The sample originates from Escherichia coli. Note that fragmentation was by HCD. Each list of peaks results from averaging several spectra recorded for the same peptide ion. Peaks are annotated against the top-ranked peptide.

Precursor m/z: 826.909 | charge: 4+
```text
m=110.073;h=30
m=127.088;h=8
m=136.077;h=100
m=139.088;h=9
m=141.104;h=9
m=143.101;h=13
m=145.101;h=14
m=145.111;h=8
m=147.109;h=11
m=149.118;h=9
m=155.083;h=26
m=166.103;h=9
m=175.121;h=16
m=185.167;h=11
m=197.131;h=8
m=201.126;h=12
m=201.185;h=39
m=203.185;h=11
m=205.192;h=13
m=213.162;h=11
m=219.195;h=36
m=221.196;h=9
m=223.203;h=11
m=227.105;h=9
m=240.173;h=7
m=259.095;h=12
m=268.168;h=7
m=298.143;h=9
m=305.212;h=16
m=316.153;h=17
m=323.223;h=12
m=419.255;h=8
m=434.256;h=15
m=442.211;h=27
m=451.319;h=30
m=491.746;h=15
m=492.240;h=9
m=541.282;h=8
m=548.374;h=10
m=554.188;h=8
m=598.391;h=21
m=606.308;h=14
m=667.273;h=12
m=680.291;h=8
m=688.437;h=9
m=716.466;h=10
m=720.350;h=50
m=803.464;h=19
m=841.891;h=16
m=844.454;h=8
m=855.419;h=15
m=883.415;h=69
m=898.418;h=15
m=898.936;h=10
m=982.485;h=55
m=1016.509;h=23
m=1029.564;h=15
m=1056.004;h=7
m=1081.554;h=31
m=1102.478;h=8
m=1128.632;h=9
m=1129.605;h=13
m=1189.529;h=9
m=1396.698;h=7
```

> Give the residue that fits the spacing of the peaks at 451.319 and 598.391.
The gap equals 147.072 and corresponds to phenylalanine (F), which has a residue mass of 147.068.

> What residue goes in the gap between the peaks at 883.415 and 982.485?
Gap: 99.070 | Match: valine (V) | Residue mass: 99.068

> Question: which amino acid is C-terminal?
The residue is lysine (K).

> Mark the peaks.
y1+ 451.32
y2+ 598.39
y4+ 844.45
y6+ 1016.51
y12++ 841.89
y16++ 1056.00
b1+ 434.26
b3+ 606.31
b4+ 720.35
b5+ 883.42
b6+ 982.49
b7+ 1081.55
b10+ 1396.70
a5+ 855.42
internal VL-CO 185.17
internal LS 201.13
internal VL 213.16
internal LSD-H2O 298.14
internal LSD 316.15
immonium H 110.07
immonium Y 136.08
cleaved tag 305.21

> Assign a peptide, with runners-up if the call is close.
[iTRAQ8plex]-EGDNYVVLSDILGDEDHLGDMDFK[iTRAQ8plex] (confidence 0.99)

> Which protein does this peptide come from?
Polyribonucleotide nucleotidyltransferase (pnp, P05055), residues 471 to 494.

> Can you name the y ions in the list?
y1, y2, y4, y6, y12 and y16.

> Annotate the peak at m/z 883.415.
The ion b5+ accounts for m/z 883.415: the first 5 residues (EGDNY), charge 1+.